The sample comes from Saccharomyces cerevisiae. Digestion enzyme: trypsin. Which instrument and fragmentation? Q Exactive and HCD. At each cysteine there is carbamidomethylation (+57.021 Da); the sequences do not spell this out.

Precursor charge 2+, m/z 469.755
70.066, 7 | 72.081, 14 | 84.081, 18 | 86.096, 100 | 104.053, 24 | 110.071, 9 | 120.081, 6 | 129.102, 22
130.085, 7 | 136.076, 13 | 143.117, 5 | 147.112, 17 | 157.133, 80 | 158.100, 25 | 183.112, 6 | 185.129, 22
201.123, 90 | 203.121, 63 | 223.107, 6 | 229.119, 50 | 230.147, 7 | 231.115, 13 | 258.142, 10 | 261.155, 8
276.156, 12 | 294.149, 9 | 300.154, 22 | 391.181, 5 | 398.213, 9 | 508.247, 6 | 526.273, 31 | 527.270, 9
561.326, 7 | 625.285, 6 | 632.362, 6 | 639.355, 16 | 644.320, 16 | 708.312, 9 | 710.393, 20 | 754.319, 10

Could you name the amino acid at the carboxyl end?
Lysine, i.e. K.

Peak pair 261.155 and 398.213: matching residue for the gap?
It works out to 137.058, which fits histidine (H) (residue mass 137.059).

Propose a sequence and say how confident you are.
DLAIGAHGGK
Posterior probability: 99%

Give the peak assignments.
86.096 (imm. L/I), 201.123 (a2), 157.133 (LA-CO internal), 229.119 (b2), 526.273 (y6), 300.154 (b3), 129.102 (y1-H2O), 185.129 (LA internal), 710.393 (y8), 84.081 (imm. K-NH3), 147.112 (y1), 639.355 (y7), 398.213 (y4), 110.071 (imm. H), 261.155 (y3), 130.085 (y1-NH3)

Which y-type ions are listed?
y1, y3, y4, y6, y7 and y8.